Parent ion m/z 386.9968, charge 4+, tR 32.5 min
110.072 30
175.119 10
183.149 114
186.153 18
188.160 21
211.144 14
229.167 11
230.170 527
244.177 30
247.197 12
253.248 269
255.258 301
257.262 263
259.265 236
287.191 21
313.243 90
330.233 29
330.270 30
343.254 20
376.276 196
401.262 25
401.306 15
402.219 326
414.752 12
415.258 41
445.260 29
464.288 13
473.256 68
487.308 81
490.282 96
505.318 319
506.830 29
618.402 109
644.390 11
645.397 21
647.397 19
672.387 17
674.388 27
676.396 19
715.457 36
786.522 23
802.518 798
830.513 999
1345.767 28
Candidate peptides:
  (tmt)-GDAK(tmt)PIEK(tmt)	99%
Molecular formula: C61[13C]12H124N13[15N]3O19 | Monoisotopic mass: 1543.9542 Da | Precursor error: +2.5 ppm | Share of listed intensity explained: 68% | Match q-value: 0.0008 | Neutral mass: 1543.958 Da
Assignments:
y1	376.28
y2	505.32
y3	618.40
y4	715.46
b1	287.19
b2	402.22
b3	473.26
b4	830.51
b5 2+	464.29
y2-H2O	487.31
a3	445.26
a4	802.52
int. PI-CO	183.15
int. PI	211.14
tag ion	230.17

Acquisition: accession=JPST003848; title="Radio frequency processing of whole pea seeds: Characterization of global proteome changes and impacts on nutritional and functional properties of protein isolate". The sample was taken from Lathyrus oleraceus subsp. oleraceus. Conditions of this sample: material: seed protein isolate. The digesting enzyme was trypsin. Mass spectrometer: Q Exactive.